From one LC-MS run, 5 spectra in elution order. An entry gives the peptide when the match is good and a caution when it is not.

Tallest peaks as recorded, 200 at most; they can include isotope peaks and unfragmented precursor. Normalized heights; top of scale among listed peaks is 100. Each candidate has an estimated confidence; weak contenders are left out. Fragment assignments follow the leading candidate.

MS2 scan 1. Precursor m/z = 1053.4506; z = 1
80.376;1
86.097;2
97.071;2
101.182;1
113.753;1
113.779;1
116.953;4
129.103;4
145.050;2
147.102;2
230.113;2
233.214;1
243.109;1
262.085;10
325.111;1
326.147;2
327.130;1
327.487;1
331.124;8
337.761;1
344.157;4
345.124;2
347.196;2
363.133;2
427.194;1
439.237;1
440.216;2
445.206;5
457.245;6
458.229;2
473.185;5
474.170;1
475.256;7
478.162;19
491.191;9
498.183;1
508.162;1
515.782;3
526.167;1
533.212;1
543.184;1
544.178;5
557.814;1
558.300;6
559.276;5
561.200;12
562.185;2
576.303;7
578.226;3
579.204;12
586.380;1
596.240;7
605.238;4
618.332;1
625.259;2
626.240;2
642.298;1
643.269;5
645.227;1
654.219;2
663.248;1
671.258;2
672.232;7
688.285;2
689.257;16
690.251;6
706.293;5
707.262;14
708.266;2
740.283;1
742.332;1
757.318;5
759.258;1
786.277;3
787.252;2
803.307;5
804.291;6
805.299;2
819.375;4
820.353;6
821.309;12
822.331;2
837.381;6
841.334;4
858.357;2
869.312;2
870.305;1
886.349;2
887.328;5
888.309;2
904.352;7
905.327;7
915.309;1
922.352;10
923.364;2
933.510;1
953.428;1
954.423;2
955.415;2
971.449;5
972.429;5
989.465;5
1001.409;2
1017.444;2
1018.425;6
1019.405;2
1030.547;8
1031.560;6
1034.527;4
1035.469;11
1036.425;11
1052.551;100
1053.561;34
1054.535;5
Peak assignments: L/I immonium (86.097), int TQ (230.113), int QN (243.109), int NM[+15.9949] (262.085), int TQN-H2O (326.147), b3 (331.124), int TQN (344.157), int NM[+15.9949]T-H2O (345.124), y3 (347.196), int NM[+15.9949]T (363.133), int TQNT (445.206), y4-H2O (457.245), y4-NH3 (458.229), y4 (475.256), b4 (478.162), int NM[+15.9949]TQ (491.191), y5-H2O (558.300), y5-NH3 (559.276), b5-H2O (561.200), b5-NH3 (562.185), y5 (576.303), b5 (579.204), b6-CH4SO (643.269), b6-H2O (689.257), b6-NH3 (690.251), b6 (707.262), b6 isotope (708.266), b7-H2O (803.307), b7-NH3 (804.291), b7-NH3 isotope (805.299), y7-H2O (819.375), y7-NH3 (820.353), b7 (821.309), y7 (837.381), b8-CH4SO (858.357), b8-H2O (904.352), b8-NH3 (905.327), b8 (922.352), parent-NH3 (1036.425)
Top candidate: SENM[+15.9949]TQNTL - 0.99
Chemical formula: C40H68N12O19S; Backbone bonds with an ion: 7 of 8; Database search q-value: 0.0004

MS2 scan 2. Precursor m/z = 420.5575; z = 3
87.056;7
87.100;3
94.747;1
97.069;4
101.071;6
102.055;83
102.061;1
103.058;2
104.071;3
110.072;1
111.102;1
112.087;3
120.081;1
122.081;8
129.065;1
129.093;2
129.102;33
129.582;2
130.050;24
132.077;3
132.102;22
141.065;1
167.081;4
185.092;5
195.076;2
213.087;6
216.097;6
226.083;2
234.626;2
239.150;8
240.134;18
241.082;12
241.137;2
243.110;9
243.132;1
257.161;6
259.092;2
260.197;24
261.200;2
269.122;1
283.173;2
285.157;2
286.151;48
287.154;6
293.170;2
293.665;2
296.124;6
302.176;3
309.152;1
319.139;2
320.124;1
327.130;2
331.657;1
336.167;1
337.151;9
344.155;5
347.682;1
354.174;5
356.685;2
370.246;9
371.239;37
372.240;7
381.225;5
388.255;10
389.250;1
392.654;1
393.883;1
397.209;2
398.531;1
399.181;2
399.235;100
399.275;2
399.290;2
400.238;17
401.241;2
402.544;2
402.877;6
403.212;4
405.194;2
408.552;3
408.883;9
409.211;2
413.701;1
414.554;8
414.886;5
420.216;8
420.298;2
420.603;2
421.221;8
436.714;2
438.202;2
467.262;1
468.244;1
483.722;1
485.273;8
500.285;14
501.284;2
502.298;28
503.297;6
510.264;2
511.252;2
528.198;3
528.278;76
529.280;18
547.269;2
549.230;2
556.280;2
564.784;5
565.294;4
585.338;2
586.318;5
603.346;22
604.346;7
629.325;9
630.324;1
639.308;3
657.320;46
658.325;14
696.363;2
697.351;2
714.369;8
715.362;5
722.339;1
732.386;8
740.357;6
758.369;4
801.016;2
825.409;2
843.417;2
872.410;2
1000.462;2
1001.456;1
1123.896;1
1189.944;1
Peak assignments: N immonium (87.056), Q immonium (101.071), E immonium (102.055), E immonium isotope (103.058), R-NH3 immonium (112.087), y1 (132.102), int TN (216.097), int EE-H2O (241.082), int NQ (243.110), int EL (243.132), int QK (257.161), int EE (259.092), y2 (260.197), y2 isotope (261.200), b2-NH3 (269.122), b2 (286.151), b2 isotope (287.154), y5-H2O++ (293.170), y5-NH3++ (293.665), y5++ (302.176), int TNQ (344.155), y3-H2O (370.246), a3 (371.239), a3 isotope (372.240), b3-H2O (381.225), y3 (388.255), b3 (399.235), b3 isotope (400.238), b3 2nd isotope (401.241), parent-H2O+++ (414.554), parent-H2O+++ isotope (414.886), y4-NH3 (485.273), a4 (500.285), a4 isotope (501.284), y4 (502.298), y4 isotope (503.297), b4-H2O (510.264), b4-NH3 (511.252), b4 (528.278), b4 isotope (529.280), b9++ (564.784), y5-H2O (585.338), y5-NH3 (586.318), y5 (603.346), y5 isotope (604.346), a5 (629.325), a5 isotope (630.324), b5-H2O (639.308), b5 (657.320), b5 isotope (658.325), y6-NH3 (715.362), y6 (732.386), b6-H2O (740.357), b6 (758.369), y7-H2O (843.417), b7 (872.410), b8 (1000.462)
Top candidate: RELEETNQKL - 0.99
Chemical formula: C52H90N16O20; Backbone bonds with an ion: 8 of 9; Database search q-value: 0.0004

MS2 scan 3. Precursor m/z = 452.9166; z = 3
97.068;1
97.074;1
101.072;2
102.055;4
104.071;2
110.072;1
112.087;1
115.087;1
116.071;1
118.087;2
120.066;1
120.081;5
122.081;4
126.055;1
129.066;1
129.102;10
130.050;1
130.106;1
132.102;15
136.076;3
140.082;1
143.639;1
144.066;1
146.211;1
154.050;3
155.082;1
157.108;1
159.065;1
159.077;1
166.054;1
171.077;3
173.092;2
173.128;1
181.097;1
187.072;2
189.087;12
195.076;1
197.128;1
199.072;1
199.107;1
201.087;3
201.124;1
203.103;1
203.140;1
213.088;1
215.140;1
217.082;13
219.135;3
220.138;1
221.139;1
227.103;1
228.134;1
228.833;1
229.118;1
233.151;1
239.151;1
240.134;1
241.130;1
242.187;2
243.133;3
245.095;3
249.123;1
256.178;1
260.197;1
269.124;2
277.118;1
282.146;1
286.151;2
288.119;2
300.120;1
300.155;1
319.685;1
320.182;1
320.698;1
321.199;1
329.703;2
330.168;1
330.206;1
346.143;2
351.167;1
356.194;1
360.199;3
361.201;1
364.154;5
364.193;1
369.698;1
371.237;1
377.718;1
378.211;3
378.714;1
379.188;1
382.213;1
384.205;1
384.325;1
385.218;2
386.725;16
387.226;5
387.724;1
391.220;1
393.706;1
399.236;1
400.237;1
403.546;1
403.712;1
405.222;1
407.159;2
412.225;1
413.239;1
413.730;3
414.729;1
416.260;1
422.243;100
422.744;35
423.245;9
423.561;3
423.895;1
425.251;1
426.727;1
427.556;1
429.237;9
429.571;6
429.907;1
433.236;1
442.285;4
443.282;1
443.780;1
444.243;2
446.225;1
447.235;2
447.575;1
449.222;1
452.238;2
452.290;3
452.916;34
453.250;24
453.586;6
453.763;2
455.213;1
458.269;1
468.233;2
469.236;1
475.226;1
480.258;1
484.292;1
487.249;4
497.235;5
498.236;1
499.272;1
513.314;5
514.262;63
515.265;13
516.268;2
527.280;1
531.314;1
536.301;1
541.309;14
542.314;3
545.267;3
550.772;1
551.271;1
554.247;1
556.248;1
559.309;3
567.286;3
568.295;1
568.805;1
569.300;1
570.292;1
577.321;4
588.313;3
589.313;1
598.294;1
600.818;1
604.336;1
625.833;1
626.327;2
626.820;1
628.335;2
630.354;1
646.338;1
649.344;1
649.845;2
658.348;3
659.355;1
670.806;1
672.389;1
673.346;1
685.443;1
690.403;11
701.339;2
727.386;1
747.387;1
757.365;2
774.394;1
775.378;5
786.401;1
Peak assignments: E immonium (102.055), R-NH3 immonium (112.087), y2-NH3 (187.072), int ID-CO (201.124), int EI-CO (215.140), int ID (229.118), int EI (243.133), b4-NH3++ (249.123), int VR (256.178), b2-NH3 (269.124), b2 (286.151), y3 (360.199), y3 isotope (361.201), y6-NH3++ (364.193), a3 (371.237), b3-NH3 (382.213), b6++ (385.218), b3 (399.236), b3 isotope (400.237), y7-H2O++ (413.239), y7-NH3++ (413.730), y7++ (422.243), y7++ isotope (422.744), y7++ 2nd isotope (423.245), parent+++ (452.916), parent+++ isotope (453.250), parent+++ 2nd isotope (453.586), y4 (475.226), b4-NH3 (497.235), b4-NH3 isotope (498.236), b8++ (499.272), b4 (514.262), b4 isotope (515.265), b4 2nd isotope (516.268), y9++ (536.301), b9++ (577.321), y5 (588.313), y5 isotope (589.313), y10++ (600.818), b10-NH3++ (625.833), y6-NH3 (727.386)
Top candidate: REIDVRIDRNA - 0.75; alternatively REIDVRLDRNA - 0.25

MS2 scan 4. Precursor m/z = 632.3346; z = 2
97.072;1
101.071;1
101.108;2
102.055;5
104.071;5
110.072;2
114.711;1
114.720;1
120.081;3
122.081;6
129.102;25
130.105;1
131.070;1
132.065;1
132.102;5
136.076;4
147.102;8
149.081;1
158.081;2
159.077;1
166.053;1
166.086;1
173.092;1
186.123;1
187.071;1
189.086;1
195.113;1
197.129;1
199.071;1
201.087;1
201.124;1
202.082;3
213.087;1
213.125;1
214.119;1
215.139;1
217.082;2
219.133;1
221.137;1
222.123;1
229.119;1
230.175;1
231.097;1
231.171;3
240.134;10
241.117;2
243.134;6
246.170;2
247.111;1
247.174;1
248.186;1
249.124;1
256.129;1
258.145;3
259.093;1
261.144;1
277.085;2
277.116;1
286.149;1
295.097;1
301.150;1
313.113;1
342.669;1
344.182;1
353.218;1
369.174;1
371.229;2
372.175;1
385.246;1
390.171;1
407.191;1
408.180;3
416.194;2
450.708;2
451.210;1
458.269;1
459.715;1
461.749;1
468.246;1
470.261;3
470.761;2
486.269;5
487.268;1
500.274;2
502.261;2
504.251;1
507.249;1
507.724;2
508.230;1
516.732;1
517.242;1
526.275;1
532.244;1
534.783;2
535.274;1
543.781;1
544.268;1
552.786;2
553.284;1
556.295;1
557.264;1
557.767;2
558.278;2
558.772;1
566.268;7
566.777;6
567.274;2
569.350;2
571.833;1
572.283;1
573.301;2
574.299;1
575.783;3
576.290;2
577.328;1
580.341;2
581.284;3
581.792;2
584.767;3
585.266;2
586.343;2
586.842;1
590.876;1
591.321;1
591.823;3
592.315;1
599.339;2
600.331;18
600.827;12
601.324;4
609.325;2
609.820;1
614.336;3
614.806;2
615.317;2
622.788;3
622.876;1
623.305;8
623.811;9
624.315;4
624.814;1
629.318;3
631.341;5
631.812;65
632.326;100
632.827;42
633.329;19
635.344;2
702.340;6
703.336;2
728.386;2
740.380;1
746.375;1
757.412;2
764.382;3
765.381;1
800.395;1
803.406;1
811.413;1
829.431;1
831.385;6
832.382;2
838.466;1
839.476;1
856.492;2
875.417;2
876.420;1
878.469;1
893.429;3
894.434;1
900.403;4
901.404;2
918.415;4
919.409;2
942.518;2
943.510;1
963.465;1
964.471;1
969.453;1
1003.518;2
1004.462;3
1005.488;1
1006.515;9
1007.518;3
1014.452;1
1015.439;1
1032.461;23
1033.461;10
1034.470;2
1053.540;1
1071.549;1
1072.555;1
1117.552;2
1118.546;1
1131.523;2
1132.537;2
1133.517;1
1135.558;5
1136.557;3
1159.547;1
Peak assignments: a1 (101.108), E immonium (102.055), y1 (132.102), b2-H2O (240.134), b2-NH3 (241.117), y2-H2O (243.134), b2 (258.145), y2 (261.144), y3-CH4SO (344.182), b3-H2O (353.218), b3 (371.229), int ELE (372.175), y3-H2O (390.171), y3 (408.180), b4 (500.274), b8++ (502.261), int EKVM[+15.9949] (504.251), y4 (507.249), b9++ (566.777), b9++ isotope (567.274), parent-CH4SO++ (600.331), parent-CH4SO++ isotope (600.827), a5 (601.324), parent-NH3++ (623.811), parent-NH3++ isotope (624.315), parent-NH3++ 2nd isotope (624.814), b5 (629.318), parent++ (632.326), parent++ isotope (632.827), parent++ 2nd isotope (633.329), y5 (635.344), b6-NH3 (740.380), y6-H2O (746.375), b6 (757.412), y6 (764.382), y6 isotope (765.381), y7-CH4SO (829.431), b7-H2O (838.466), b7-H2O isotope (839.476), y7-H2O (875.417), y7-H2O isotope (876.420), y7 (893.429), y7 isotope (894.434), y8-CH4SO (942.518), b8 (1003.518), y8 (1006.515), y8 isotope (1007.518), y9-H2O (1117.552), y9-H2O isotope (1118.546), y9 (1135.558), y9 isotope (1136.557)
Top candidate: KELEEKVM[+15.9949]EL - 0.90
Chemical formula: C54H94N12O20S; Backbone bonds with an ion: 9 of 9; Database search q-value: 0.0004
Probable co-eluting peptide: RETVSEESNVL (2+), giving y2 (231.171), b2 (286.149), b4 (486.269), b5 (573.301), b6 (702.340), b7 (831.385), b8 (918.415), b9 (1032.461), b10 (1131.523)

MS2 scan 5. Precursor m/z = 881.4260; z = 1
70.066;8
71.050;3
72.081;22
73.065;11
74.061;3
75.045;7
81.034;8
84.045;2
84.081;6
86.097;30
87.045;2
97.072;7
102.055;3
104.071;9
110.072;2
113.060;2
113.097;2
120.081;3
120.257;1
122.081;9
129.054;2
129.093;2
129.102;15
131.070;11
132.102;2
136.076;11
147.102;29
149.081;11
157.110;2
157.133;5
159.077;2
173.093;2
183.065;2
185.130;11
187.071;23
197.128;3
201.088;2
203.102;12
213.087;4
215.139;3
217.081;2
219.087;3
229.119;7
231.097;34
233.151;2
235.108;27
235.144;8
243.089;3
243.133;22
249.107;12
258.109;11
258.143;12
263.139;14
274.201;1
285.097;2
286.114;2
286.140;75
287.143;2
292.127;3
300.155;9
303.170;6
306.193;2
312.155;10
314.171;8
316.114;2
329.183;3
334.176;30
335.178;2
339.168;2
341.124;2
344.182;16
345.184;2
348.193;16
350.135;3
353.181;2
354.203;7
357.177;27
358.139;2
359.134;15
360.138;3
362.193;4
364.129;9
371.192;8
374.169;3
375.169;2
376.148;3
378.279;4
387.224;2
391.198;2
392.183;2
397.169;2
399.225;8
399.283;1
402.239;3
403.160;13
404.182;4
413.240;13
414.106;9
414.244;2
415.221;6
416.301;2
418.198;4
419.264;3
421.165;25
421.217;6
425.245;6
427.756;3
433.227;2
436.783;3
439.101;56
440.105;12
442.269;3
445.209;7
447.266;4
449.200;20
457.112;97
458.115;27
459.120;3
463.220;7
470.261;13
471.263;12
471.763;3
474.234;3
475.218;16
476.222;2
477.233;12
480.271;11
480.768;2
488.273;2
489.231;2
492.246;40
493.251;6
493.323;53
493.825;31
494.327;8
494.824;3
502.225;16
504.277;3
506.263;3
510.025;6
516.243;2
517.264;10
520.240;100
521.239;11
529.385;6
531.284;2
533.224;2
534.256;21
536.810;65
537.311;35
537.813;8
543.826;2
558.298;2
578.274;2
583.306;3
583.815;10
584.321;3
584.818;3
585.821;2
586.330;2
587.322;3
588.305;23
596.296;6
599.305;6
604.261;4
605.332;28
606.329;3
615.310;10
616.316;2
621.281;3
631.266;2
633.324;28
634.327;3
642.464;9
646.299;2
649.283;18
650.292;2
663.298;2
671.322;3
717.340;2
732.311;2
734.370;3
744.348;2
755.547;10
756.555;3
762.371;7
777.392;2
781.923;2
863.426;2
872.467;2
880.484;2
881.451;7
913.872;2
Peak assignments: V immonium (72.081), T immonium (74.061), E-H2O immonium (84.045), L/I immonium (86.097), E immonium (102.055), Y immonium (136.076), a2 (159.077), b2 (187.071), y2-H2O (231.097), y2 (249.107), a3 (258.143), b3 (286.140), b3 isotope (287.143), int AIE (314.171), int VYA (334.176), int VYA isotope (335.178), y3-H2O (344.182), y3-H2O isotope (345.184), int YAI (348.193), y3 (362.193), int EVY-H2O (374.169), int EVY (392.183), y4-H2O (415.221), y4 (433.227), b4 (449.200), int EVYA (463.220), int YAIE (477.233), a5 (492.246), a5 isotope (493.251), b5-H2O (502.225), b5 (520.240), b5 isotope (521.239), y5 (596.296), a6 (605.332), b6-H2O (615.310), b6-H2O isotope (616.316), b6 (633.324), b6 isotope (634.327), a7 (734.370), b7 (762.371)
Top candidate: GEVYAIET - 0.99
Chemical formula: C39H60N8O15; Backbone bonds with an ion: 6 of 7; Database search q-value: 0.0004

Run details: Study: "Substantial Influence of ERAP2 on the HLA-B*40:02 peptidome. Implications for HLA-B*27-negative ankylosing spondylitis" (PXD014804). The sample derives from Homo sapiens. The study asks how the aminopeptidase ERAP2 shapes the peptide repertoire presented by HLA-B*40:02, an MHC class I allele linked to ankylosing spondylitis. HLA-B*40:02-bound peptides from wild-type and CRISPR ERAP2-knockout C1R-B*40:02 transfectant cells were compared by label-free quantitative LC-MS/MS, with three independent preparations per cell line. Protease digestion: not performed. The peptide ions were fragmented by HCD; the mass spectrometer was Q Exactive.